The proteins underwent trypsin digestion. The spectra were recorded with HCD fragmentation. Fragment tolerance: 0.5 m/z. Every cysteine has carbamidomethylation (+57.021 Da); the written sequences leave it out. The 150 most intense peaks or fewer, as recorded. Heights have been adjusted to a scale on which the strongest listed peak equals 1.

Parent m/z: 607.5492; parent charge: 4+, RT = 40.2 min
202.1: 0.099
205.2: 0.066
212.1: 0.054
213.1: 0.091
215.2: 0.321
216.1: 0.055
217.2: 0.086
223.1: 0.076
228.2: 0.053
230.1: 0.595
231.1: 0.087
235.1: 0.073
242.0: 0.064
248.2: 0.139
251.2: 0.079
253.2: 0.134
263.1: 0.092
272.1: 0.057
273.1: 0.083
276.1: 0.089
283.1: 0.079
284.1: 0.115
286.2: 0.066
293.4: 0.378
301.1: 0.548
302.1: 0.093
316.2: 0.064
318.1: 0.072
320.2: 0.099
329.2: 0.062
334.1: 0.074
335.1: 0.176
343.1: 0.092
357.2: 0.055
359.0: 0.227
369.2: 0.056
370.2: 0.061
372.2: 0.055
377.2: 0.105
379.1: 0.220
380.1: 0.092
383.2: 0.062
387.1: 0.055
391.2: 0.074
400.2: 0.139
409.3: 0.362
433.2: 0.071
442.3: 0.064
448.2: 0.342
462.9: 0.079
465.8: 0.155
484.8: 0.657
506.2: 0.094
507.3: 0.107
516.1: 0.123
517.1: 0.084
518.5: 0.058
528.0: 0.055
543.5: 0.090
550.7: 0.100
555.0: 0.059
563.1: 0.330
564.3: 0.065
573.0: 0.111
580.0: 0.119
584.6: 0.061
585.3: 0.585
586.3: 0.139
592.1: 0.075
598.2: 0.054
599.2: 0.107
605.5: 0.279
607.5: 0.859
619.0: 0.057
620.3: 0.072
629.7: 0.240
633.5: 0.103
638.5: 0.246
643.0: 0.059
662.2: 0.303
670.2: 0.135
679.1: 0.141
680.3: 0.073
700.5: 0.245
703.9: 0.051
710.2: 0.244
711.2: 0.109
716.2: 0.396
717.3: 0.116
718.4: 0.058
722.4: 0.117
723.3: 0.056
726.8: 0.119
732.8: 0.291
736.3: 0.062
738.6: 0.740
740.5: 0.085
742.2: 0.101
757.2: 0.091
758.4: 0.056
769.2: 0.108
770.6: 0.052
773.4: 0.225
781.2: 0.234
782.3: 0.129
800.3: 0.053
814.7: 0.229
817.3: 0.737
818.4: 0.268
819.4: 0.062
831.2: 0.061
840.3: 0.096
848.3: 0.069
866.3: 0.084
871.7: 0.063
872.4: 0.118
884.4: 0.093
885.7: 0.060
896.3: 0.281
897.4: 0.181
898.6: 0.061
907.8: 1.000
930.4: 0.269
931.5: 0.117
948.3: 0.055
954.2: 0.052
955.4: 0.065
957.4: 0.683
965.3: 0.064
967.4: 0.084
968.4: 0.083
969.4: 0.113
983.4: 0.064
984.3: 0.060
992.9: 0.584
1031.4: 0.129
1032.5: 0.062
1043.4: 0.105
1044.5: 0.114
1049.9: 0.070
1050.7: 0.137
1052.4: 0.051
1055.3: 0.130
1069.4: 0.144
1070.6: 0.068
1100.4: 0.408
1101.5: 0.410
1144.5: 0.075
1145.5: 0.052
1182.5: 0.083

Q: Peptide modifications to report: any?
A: No modification to report.

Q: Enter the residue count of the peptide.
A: Its length is 21 residues.

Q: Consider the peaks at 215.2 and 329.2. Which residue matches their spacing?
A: The spacing of 114.0 matches asparagine (N), whose residue mass is 114.0.

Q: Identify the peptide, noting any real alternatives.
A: TINDAVADRPDDLTITMHICR
Certainty: firm, 99%
Competing matches: -

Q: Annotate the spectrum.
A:
* 335.1 = y2
* 448.2 = y3
* 585.3 = y4
* 293.4 = y4²⁺
* 716.2 = y5
* 817.3 = y6
* 409.3 = y6²⁺
* 930.4 = y7
* 1031.4 = y8
* 1144.5 = y9
* 736.3 = y12²⁺
* 907.8 = y15²⁺
* 957.4 = y16²⁺
* 992.9 = y17²⁺
* 662.2 = y17³⁺
* 738.6 = y19³⁺
* 215.2 = b2
* 329.2 = b3
* 301.1 = a3
* 586.3 = y4 13C
* 717.3 = y5 13C
* 818.4 = y6 13C
* 931.5 = y7 13C
* 1032.5 = y8 13C
* 1145.5 = y9 13C

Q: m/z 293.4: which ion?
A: Peak m/z 293.4 -> y4²⁺: the last 4 residues (HICR), charge 2+.